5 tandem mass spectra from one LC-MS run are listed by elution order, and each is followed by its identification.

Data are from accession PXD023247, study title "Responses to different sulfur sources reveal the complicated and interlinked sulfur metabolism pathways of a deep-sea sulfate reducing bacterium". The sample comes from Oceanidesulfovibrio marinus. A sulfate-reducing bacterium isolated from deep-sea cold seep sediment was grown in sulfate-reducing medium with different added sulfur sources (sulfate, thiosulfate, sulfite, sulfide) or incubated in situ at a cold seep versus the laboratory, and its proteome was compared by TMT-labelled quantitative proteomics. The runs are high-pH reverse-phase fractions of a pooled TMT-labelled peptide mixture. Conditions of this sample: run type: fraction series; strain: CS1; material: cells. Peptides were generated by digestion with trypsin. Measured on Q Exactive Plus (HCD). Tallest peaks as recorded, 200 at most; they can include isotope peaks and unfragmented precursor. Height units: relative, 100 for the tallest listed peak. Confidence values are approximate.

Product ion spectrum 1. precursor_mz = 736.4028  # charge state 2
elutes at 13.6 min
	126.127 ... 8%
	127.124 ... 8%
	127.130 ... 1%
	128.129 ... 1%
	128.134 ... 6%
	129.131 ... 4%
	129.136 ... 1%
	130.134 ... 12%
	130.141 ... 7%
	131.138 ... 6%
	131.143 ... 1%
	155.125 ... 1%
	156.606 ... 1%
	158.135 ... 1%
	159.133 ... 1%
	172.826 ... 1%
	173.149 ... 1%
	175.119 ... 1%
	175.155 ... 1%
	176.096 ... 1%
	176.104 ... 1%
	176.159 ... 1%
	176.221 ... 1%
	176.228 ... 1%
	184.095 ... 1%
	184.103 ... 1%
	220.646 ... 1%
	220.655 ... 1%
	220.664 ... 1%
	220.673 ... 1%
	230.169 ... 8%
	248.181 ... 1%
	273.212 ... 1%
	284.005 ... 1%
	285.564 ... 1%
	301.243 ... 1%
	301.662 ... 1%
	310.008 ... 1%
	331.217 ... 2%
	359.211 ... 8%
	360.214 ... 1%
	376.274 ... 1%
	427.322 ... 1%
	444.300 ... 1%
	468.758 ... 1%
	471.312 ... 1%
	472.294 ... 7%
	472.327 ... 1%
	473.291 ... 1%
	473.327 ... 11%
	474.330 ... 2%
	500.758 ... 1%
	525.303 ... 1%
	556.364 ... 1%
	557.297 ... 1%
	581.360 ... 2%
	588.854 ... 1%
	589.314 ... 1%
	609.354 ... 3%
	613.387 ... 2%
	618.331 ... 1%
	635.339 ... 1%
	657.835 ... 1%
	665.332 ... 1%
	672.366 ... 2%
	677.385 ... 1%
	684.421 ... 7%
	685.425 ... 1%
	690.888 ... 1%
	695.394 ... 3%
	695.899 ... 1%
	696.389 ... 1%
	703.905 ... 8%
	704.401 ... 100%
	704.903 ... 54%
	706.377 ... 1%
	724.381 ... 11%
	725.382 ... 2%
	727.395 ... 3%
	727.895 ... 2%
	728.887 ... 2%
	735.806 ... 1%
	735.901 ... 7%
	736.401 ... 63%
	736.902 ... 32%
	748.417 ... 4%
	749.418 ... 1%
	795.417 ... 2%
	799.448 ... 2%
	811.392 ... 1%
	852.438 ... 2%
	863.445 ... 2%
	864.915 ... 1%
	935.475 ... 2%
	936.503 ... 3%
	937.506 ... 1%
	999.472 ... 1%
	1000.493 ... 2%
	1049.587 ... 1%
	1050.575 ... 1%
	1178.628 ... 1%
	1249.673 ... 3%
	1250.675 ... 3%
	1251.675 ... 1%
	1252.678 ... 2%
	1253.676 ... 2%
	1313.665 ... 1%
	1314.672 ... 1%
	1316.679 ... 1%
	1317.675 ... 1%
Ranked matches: {"[+229.1629]-ELHDAGM[+15.9949]PK[+229.1629]": "very high"}
Explained peaks:
reporter ion: 126.127
reporter ion: 127.124
reporter ion: 127.130
reporter ion: 128.129
reporter ion: 128.134
reporter ion: 129.131
reporter ion: 129.136
reporter ion: 130.134
reporter ion: 130.141
reporter ion: 131.138
reporter ion: 131.143
intact tag: 230.169
a_1: 331.217
b_1: 359.211
b_1 iso1: 360.214
y_1: 376.274
a_2: 444.300
y_7-64^2: 468.758
b_2: 472.294
y_2: 473.327
y_2 iso1: 474.330
y_7^2: 500.758
y_3-64: 556.364
y_8^2: 557.297
a_3: 581.360
b_3: 609.354
y_4-64: 613.387
y_4: 677.385
y_5-64: 684.421
y_5-64 iso1: 685.425
a_4: 696.389
precursor-64^2: 704.401
precursor-64^2 iso1: 704.903
b_4: 724.381
b_4 iso1: 725.382
precursor-18^2: 727.395
precursor-18^2 iso1: 727.895
precursor^2: 736.401
precursor^2 iso1: 736.902
y_5: 748.417
y_5 iso1: 749.418
b_5: 795.417
y_6-64: 799.448
b_6: 852.438
y_6: 863.445
b_7-64: 935.475
y_7-64: 936.503
y_7-64 iso1: 937.506
b_7: 999.472
y_8-64: 1049.587

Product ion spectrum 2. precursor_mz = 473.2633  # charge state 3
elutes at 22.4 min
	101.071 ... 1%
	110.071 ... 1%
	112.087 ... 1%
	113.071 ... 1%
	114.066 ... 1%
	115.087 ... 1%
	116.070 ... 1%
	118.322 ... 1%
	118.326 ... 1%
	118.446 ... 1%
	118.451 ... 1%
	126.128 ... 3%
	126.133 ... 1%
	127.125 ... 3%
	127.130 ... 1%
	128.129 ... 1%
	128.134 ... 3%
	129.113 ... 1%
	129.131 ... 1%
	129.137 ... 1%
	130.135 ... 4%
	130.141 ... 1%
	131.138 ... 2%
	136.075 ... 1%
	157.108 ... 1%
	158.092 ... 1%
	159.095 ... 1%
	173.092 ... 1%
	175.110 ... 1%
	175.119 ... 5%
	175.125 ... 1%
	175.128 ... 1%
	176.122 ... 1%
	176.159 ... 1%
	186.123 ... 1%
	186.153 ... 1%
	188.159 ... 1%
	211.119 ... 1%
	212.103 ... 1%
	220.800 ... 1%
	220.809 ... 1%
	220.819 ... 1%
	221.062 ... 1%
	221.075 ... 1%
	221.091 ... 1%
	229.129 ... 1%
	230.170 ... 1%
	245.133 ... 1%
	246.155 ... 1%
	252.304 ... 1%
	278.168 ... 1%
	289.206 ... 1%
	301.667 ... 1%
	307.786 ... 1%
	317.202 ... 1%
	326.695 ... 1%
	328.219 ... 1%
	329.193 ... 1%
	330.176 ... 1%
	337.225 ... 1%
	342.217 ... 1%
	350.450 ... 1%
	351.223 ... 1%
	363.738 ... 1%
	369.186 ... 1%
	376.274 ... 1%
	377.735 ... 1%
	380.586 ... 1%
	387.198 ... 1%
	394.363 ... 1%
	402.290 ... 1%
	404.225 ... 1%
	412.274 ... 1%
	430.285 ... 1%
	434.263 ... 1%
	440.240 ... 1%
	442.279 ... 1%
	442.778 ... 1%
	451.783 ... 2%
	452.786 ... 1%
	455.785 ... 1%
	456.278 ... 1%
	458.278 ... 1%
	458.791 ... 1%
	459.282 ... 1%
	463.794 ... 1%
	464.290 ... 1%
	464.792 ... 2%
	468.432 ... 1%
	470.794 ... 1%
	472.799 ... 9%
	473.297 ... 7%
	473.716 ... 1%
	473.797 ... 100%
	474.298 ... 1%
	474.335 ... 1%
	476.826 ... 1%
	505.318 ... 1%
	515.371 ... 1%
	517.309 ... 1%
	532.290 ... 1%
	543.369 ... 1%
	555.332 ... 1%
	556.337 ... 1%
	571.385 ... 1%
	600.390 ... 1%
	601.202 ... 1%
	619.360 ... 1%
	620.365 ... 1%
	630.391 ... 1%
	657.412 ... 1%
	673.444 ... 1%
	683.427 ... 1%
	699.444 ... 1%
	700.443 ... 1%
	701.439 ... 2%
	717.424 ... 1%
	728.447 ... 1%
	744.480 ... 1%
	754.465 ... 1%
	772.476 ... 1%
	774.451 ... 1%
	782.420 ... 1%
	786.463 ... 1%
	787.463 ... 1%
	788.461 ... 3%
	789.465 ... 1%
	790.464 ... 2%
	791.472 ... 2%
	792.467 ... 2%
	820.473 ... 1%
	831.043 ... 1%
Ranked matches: {"[+229.1629]-IDPPM[+15.9949]NEK[+229.1629]": "high"}
Explained peaks:
reporter ion: 126.128
reporter ion: 126.133
reporter ion: 127.125
reporter ion: 127.130
reporter ion: 128.129
reporter ion: 128.134
reporter ion: 129.131
reporter ion: 129.137
reporter ion: 130.135
reporter ion: 130.141
reporter ion: 131.138
intact tag: 230.170
y_3-17^2: 301.667
y_1: 376.274
a_2: 430.285
b_2: 458.278
b_2 iso1: 459.282
y_2: 505.318
b_3: 555.332
b_3 iso1: 556.337
y_3: 619.360
y_3 iso1: 620.365
Probably co-isolated: [+229.1629]-SILGTAR (2+, m/z 473.80): y_1 175.119, y_2 246.155, y_4 404.225, y_5 517.309, b_3 543.369, b_4 600.390, y_6 630.391, b_5 701.439, b_6 772.476

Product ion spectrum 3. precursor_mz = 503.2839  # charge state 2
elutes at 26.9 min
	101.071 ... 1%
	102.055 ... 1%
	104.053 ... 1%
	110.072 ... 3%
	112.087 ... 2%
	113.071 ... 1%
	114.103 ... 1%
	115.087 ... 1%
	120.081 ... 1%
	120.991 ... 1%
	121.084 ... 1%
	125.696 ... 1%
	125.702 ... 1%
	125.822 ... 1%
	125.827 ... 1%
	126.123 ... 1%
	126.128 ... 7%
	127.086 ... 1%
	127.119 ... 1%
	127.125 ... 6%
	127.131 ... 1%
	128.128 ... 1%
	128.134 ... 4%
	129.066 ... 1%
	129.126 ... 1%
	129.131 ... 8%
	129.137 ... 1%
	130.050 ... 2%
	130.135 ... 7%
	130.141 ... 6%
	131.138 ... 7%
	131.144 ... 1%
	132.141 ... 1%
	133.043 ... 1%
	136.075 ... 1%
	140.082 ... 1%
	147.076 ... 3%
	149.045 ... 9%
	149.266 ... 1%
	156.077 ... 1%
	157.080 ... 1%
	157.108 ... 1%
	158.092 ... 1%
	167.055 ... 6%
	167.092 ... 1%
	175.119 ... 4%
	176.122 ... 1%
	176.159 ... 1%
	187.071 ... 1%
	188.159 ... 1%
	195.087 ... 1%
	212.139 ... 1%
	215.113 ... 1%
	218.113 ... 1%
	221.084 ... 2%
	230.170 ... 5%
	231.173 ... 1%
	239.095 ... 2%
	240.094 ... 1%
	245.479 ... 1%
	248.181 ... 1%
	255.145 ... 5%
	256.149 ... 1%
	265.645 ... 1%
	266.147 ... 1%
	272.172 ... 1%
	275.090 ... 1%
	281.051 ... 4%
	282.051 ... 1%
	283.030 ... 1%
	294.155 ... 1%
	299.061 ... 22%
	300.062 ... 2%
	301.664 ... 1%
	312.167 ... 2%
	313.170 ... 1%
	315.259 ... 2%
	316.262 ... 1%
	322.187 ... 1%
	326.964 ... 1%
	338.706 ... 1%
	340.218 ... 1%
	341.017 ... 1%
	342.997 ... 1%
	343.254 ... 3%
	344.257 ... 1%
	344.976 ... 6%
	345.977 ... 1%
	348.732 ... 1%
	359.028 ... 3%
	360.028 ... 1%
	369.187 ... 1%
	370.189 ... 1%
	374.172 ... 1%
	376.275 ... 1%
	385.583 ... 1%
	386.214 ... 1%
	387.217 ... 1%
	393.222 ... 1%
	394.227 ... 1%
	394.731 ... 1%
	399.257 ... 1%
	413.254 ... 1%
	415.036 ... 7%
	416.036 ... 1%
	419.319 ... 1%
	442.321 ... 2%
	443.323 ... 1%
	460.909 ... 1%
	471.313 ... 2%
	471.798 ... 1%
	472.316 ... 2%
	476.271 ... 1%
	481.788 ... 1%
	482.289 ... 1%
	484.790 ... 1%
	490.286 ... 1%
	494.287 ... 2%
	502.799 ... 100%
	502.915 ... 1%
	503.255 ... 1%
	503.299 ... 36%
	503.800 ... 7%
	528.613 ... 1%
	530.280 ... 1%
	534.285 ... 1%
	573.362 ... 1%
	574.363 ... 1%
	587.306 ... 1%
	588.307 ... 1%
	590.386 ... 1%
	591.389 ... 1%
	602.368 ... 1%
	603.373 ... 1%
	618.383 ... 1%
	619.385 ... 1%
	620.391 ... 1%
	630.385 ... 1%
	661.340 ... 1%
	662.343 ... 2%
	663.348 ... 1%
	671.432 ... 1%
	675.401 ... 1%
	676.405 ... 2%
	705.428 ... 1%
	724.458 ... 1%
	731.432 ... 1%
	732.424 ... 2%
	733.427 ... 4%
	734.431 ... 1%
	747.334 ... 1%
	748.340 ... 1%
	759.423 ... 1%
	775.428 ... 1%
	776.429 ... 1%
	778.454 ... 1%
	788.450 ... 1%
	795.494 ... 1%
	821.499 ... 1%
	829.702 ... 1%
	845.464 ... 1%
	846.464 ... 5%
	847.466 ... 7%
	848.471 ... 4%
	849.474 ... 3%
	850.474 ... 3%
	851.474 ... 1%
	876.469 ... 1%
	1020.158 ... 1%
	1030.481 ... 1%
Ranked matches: {"[+229.1629]-M[+15.9949]ILQGAQ": "high"}
Explained peaks:
Q immonium: 101.071
M immonium: 104.053
reporter ion: 126.123
reporter ion: 126.128
reporter ion: 127.119
reporter ion: 127.125
reporter ion: 127.131
reporter ion: 128.128
reporter ion: 128.134
y_1-18: 129.066
reporter ion: 129.126
reporter ion: 129.131
reporter ion: 129.137
reporter ion: 130.135
reporter ion: 130.141
reporter ion: 131.138
reporter ion: 131.144
reporter ion iso1: 132.141
y_1: 147.076
y_2: 218.113
intact tag: 230.170
intact tag iso1: 231.173
b_2: 490.286
b_3: 603.373
b_5-64: 724.458
b_4: 731.432
b_5: 788.450
b_6-64: 795.494
Probably co-isolated: [+229.1629]-IQFGGPR (2+, m/z 502.30): y_1 175.119, y_2 272.172, y_4 386.214, b_2 471.313, b_3 618.383, y_6 661.340, b_4 675.401, b_5 732.424

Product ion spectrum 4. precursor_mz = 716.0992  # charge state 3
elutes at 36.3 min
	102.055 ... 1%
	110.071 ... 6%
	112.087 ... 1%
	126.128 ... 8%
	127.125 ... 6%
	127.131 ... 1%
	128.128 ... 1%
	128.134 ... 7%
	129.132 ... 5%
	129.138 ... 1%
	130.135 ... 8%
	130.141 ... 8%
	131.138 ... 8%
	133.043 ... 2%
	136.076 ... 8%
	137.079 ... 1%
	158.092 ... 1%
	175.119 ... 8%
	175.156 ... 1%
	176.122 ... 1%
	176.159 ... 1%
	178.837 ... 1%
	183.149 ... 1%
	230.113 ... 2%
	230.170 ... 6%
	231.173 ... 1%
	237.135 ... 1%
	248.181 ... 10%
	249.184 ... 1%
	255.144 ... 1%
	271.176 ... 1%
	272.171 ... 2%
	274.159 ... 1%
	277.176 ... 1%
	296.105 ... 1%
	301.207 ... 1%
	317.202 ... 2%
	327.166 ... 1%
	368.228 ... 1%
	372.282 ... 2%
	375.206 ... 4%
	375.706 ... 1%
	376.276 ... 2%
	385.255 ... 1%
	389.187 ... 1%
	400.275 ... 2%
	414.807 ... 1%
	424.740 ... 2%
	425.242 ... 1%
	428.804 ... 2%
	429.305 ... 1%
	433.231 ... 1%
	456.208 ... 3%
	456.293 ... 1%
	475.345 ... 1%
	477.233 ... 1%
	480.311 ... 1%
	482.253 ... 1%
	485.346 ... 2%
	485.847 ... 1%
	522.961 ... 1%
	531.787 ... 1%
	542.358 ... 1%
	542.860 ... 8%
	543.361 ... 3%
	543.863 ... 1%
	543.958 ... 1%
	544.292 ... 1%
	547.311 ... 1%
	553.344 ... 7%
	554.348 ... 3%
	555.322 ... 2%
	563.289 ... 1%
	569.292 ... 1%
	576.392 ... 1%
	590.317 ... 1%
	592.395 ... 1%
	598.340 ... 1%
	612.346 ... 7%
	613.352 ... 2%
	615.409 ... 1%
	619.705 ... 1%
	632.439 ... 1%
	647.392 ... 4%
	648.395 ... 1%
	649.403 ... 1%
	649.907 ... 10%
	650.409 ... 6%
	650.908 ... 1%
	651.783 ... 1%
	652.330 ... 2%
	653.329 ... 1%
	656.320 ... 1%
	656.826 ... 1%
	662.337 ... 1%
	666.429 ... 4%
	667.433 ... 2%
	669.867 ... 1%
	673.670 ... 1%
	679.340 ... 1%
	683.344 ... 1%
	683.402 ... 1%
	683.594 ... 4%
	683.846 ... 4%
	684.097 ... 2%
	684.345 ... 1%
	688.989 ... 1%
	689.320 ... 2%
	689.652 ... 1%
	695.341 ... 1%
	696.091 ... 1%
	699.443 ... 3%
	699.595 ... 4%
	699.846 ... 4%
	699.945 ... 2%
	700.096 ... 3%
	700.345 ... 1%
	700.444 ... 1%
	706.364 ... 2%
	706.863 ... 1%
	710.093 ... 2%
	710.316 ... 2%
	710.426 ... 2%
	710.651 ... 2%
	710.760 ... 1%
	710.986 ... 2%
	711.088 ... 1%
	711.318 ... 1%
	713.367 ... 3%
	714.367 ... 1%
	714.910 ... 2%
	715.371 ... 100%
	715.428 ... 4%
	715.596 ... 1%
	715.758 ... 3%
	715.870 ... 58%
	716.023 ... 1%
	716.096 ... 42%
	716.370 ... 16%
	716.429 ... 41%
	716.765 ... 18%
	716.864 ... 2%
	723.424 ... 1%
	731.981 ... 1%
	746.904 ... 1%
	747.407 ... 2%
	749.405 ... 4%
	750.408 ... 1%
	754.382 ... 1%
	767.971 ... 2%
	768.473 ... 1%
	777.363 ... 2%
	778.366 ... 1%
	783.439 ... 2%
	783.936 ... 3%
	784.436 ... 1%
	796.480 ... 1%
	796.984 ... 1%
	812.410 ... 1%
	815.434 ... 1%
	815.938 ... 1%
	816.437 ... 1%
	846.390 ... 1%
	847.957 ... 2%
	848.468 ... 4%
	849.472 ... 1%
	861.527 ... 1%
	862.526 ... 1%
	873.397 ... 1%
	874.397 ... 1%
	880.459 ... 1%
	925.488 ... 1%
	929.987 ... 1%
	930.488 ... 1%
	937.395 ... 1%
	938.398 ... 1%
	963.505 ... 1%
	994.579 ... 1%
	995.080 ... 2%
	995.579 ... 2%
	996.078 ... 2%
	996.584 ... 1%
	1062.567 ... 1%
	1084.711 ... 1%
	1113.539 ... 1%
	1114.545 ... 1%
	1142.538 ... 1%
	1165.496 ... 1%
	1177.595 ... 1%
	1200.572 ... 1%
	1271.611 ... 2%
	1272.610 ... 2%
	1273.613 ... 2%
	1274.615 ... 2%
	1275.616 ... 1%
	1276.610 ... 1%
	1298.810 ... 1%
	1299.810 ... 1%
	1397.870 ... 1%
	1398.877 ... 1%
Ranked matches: {"[+229.1629]-K[+229.1629]VGLLDVDVHGPSVPR": "very high"}
Explained peaks:
H immonium: 110.071
R-17 immonium: 112.087
reporter ion: 126.128
reporter ion: 127.125
reporter ion: 127.131
reporter ion: 128.128
reporter ion: 128.134
reporter ion: 129.132
reporter ion: 129.138
reporter ion: 130.135
reporter ion: 130.141
reporter ion: 131.138
y_1-17: 158.092
y_1: 175.119
y_1 iso1: 176.122
intact tag: 230.170
intact tag iso1: 231.173
y_2-17: 255.144
y_2: 272.171
y_7^2: 375.206
y_7^2 iso1: 375.706
y_8^2: 424.740
y_8^2 iso1: 425.242
b_4^2: 428.804
b_4^2 iso1: 429.305
y_9^2: 482.253
b_5^2: 485.346
b_5^2 iso1: 485.847
y_10^2: 531.787
b_6^2: 542.860
b_6^2 iso1: 543.361
b_6^2 iso2: 543.863
y_5: 555.322
b_7^2: 592.395
y_6: 612.346
y_6 iso1: 613.352
b_8^2: 649.907
b_8^2 iso1: 650.409
b_8^2 iso2: 650.908
b_9^2: 699.443
b_9^2 iso1: 699.945
b_9^2 iso2: 700.444
precursor-18^3: 710.093
precursor-18^3 iso1: 710.426
precursor-18^3 iso2: 710.760
precursor-18^3 iso3: 711.088
precursor^3: 716.096
precursor^3 iso1: 716.429
precursor^3 iso2: 716.765
y_7: 749.405
y_7 iso1: 750.408
b_10^2: 767.971
b_10^2 iso1: 768.473
b_11^2: 796.480
b_11^2 iso1: 796.984
y_8: 848.468
y_8 iso1: 849.472
y_9: 963.505
y_10: 1062.567
b_6: 1084.711
y_11: 1177.595
b_8: 1298.810
b_8 iso1: 1299.810
b_9: 1397.870
b_9 iso1: 1398.877

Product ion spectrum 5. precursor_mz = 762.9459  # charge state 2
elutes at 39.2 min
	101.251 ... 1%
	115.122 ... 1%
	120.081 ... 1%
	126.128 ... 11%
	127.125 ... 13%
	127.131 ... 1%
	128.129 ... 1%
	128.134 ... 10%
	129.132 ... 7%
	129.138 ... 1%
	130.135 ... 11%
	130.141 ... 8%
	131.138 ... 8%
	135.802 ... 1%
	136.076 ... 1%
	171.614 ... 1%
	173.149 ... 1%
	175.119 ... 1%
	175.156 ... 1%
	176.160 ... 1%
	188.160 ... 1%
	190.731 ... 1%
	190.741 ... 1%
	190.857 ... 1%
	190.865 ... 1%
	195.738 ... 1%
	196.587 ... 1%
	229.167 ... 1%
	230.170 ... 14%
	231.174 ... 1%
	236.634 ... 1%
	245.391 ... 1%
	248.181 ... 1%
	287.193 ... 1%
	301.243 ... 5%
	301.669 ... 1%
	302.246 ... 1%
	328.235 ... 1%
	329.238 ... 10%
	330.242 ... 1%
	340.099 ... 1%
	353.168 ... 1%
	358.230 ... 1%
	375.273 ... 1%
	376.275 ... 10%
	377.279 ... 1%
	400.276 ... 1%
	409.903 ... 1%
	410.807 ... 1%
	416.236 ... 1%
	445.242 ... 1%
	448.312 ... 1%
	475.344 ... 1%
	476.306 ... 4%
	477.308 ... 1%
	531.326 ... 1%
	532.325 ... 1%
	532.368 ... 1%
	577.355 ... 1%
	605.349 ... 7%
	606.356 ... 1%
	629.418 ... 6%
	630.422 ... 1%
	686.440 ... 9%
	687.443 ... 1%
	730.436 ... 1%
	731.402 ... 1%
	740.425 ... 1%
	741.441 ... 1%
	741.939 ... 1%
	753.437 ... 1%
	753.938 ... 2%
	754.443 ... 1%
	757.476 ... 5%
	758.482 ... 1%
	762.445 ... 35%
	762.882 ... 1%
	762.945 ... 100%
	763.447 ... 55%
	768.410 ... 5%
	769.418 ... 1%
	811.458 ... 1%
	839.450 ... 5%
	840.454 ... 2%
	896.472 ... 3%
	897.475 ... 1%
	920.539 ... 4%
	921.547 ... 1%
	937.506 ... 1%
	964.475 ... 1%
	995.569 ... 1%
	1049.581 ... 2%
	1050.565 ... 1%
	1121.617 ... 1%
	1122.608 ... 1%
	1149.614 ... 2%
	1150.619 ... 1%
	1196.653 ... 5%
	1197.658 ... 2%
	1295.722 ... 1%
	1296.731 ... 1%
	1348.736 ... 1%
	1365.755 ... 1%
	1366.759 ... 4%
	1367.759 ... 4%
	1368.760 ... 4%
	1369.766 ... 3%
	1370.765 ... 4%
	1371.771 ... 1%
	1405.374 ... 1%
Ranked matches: {"[+229.1629]-VFEYAGPGVK[+229.1629]": "very high"}
Explained peaks:
F immonium: 120.081
reporter ion: 126.128
reporter ion: 127.125
reporter ion: 127.131
reporter ion: 128.129
reporter ion: 128.134
reporter ion: 129.132
reporter ion: 129.138
reporter ion: 130.135
reporter ion: 130.141
reporter ion: 131.138
Y immonium: 136.076
intact tag: 230.170
intact tag iso1: 231.174
a_1: 301.243
a_1 iso1: 302.246
b_1: 329.238
b_1 iso1: 330.242
y_1: 376.275
y_1 iso1: 377.279
a_2: 448.312
y_2: 475.344
b_2: 476.306
b_2 iso1: 477.308
y_3: 532.368
a_3: 577.355
b_3: 605.349
b_3 iso1: 606.356
y_4: 629.418
y_4 iso1: 630.422
y_5: 686.440
y_5 iso1: 687.443
precursor-18^2: 753.938
precursor-18^2 iso1: 754.443
y_6: 757.476
y_6 iso1: 758.482
precursor^2: 762.945
precursor^2 iso1: 763.447
b_4: 768.410
b_4 iso1: 769.418
a_5: 811.458
b_5: 839.450
b_5 iso1: 840.454
b_6: 896.472
b_6 iso1: 897.475
y_7: 920.539
y_7 iso1: 921.547
y_8: 1049.581
a_9: 1121.617
b_9: 1149.614
b_9 iso1: 1150.619
y_9: 1196.653
y_9 iso1: 1197.658